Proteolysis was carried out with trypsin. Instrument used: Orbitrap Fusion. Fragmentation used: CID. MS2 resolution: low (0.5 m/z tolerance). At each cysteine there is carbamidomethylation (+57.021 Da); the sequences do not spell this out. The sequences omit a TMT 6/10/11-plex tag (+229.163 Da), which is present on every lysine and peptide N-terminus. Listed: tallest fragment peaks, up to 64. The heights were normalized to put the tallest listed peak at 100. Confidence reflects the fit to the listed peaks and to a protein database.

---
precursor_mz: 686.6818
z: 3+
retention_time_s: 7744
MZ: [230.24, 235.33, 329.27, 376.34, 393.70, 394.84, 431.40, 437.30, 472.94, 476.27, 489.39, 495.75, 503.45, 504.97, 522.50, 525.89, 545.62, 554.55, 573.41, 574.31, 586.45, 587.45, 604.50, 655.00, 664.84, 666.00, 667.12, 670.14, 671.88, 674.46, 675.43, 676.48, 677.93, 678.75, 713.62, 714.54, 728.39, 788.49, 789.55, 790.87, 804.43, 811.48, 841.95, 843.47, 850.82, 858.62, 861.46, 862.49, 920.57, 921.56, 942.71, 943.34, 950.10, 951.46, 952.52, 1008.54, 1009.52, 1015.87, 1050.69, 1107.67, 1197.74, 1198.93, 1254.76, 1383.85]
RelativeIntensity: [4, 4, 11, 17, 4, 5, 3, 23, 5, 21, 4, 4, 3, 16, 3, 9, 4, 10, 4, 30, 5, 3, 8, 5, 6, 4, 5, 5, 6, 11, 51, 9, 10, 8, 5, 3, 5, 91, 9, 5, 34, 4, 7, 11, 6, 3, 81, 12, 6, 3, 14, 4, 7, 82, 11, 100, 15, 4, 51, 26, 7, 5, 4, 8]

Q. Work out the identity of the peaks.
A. 437.30 y3 +FDR, 574.31 y4 +H, 804.43 y6 +ET, 861.46 y7 +G, 431.40 y7 2+, 1008.54 y8 +F, 504.97 y8 2+, 1107.67 y9 +V, 554.55 y9 2+, 503.45 b2 +CI, 604.50 b3 +T, 788.49 b5 +AL, 951.46 b6 +Y, 476.27 b6 2+, 1050.69 b7 +V, 525.89 b7 2+, 1197.74 b8 +F, 1254.76 b9 +G, 811.48 b12 2+ +ETH, 942.71 b14 2+ +FD, 843.47 y7-H2O, 495.75 y8-H2O 2+, 586.45 b3-H2O, 675.43 y5 or b4, 1383.85 b10 or y11, 789.55 b5 M+1, 862.49 y7 M+1, 952.52 b6 M+1, 1009.52 y8 M+1, 1198.93 b8 M+1

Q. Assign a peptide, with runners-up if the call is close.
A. CITALYVFGETHFDR, 99%

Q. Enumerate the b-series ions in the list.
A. b2, b3, b5, b6, b7, b8, b9, b12 and b14.

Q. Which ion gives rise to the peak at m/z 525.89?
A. Peak m/z 525.89 -> b7 2+: the first 7 residues (CITALYV), charge 2+.

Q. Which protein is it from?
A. Protein-cysteine N-palmitoyltransferase HHAT-like protein (Hhatl, Q9D1G3), residues 326 to 340.

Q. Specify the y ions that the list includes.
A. y3, y4, y6, y7, y8 and y9.